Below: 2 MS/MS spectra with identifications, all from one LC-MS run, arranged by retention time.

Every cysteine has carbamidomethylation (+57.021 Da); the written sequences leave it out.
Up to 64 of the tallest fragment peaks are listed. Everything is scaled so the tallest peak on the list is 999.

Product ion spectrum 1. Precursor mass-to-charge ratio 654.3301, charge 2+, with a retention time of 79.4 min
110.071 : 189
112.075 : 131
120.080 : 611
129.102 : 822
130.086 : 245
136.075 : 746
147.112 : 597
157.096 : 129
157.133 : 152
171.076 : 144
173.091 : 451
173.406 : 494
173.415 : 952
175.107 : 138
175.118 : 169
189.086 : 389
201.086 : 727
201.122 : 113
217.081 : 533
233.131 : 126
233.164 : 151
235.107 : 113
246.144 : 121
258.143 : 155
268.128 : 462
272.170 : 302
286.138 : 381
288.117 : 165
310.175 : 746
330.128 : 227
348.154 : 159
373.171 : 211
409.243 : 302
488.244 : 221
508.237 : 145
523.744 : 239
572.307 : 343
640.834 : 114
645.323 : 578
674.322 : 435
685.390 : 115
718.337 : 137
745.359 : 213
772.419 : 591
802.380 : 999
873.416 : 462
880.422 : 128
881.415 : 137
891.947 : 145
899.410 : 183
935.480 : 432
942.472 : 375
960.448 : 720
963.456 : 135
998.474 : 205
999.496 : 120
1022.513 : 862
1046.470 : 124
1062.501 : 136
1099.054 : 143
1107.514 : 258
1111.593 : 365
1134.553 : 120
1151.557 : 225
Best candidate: [Formyl]-KESYSIYVYK
Match confidence: 0.85
Other contenders: none close
Molecular formula: C62H90N12O19
Theoretical neutral mass: 1306.6445 Da
Peak labels:
110.071 : 189 <?>
112.075 : 131 <?>
120.080 : 611 <?>
129.102 : 822 <a1>
130.086 : 245 <y1-NH3>
136.075 : 746 <immonium Y>
147.112 : 597 <y1>
157.096 : 129 <b1>
157.133 : 152 <?>
171.076 : 144 <?>
173.091 : 451 <?>
173.406 : 494 <?>
173.415 : 952 <?>
175.107 : 138 <?>
175.118 : 169 <?>
189.086 : 389 <internal ES-CO>
201.086 : 727 <?>
201.122 : 113 <internal SI>
217.081 : 533 <internal ES>
233.131 : 126 <?>
233.164 : 151 <?>
235.107 : 113 <?>
246.144 : 121 <?>
258.143 : 155 <a2>
268.128 : 462 <b2-H2O>
272.170 : 302 <?>
286.138 : 381 <b2>
288.117 : 165 <?>
310.175 : 746 <y2>
330.128 : 227 <?>
348.154 : 159 <?>
373.171 : 211 <b3>
409.243 : 302 <y3>
488.244 : 221 <?>
508.237 : 145 <?>
523.744 : 239 <?>
572.307 : 343 <y4>
640.834 : 114 <?>
645.323 : 578 <prec-H2O++>
674.322 : 435 <?>
685.390 : 115 <y5>
718.337 : 137 <b6-H2O>
745.359 : 213 <?>
772.419 : 591 <y6>
802.380 : 999 <?>
873.416 : 462 <?>
880.422 : 128 <?>
881.415 : 137 <?>
891.947 : 145 <?>
899.410 : 183 <b7>
935.480 : 432 <y7>
942.472 : 375 <?>
960.448 : 720 <?>
963.456 : 135 <?>
998.474 : 205 <b8>
999.496 : 120 <?>
1022.513 : 862 <y8>
1046.470 : 124 <?>
1062.501 : 136 <?>
1099.054 : 143 <?>
1107.514 : 258 <?>
1111.593 : 365 <?>
1134.553 : 120 <?>
1151.557 : 225 <y9>

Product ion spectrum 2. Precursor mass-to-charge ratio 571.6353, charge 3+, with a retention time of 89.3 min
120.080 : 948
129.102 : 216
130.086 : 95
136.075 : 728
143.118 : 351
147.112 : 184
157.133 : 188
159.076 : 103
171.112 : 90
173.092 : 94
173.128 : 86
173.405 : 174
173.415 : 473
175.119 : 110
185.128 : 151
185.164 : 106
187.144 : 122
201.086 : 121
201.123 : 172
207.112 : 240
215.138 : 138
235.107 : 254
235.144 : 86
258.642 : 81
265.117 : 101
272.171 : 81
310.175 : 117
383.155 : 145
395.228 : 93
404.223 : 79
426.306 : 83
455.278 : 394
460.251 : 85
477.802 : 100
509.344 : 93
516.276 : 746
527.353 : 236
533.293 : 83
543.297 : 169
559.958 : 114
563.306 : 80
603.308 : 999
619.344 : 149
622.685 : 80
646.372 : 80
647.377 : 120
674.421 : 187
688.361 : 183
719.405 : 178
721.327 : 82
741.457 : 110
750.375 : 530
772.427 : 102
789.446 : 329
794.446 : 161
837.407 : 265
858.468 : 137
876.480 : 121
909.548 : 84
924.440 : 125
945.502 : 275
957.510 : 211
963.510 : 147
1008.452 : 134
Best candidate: GLK[Methyl]LTFDSSFSPNTGK
Match confidence: 0.85
Other contenders: none close
Molecular formula: C77H121N19O25
Theoretical neutral mass: 1711.8781 Da
Protein match: Non-selective voltage-gated ion channel VDAC1 (VDAC1, P21796)
Protein's organism: Homo sapiens
Peak labels:
120.080 : 948 <immonium F>
129.102 : 216 <y1-H2O>
130.086 : 95 <y1-NH3>
136.075 : 728 <?>
143.118 : 351 <a2>
147.112 : 184 <y1>
157.133 : 188 <?>
159.076 : 103 <internal TG>
171.112 : 90 <b2>
173.092 : 94 <?>
173.128 : 86 <?>
173.405 : 174 <?>
173.415 : 473 <?>
175.119 : 110 <?>
185.128 : 151 <?>
185.164 : 106 <?>
187.144 : 122 <internal LT-CO>
201.086 : 121 <?>
201.123 : 172 <?>
207.112 : 240 <internal SF-CO>
215.138 : 138 <internal LT>
235.107 : 254 <internal SF>
235.144 : 86 <?>
258.642 : 81 <y5++>
265.117 : 101 <?>
272.171 : 81 <?>
310.175 : 117 <?>
383.155 : 145 <?>
395.228 : 93 <b7++>
404.223 : 79 <?>
426.306 : 83 <b4>
455.278 : 394 <?>
460.251 : 85 <?>
477.802 : 100 <?>
509.344 : 93 <b5-H2O>
516.276 : 746 <y5>
527.353 : 236 <b5>
533.293 : 83 <?>
543.297 : 169 <?>
559.958 : 114 <?>
563.306 : 80 <?>
603.308 : 999 <y6>
619.344 : 149 <?>
622.685 : 80 <?>
646.372 : 80 <?>
647.377 : 120 <?>
674.421 : 187 <b6>
688.361 : 183 <?>
719.405 : 178 <?>
721.327 : 82 <?>
741.457 : 110 <?>
750.375 : 530 <y7>
772.427 : 102 <b7-NH3>
789.446 : 329 <b7>
794.446 : 161 <?>
837.407 : 265 <y8>
858.468 : 137 <b8-H2O>
876.480 : 121 <b8>
909.548 : 84 <?>
924.440 : 125 <y9>
945.502 : 275 <b9-H2O>
957.510 : 211 <?>
963.510 : 147 <b9>
1008.452 : 134 <?>

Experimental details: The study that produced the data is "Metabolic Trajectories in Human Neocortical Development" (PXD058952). Organism of origin: Homo sapiens. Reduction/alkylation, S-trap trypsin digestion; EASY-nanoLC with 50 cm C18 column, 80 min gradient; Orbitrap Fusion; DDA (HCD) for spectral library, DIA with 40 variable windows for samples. Peptides were generated by digestion with trypsin. The instrument was Orbitrap Fusion, and the fragmentation method was HCD.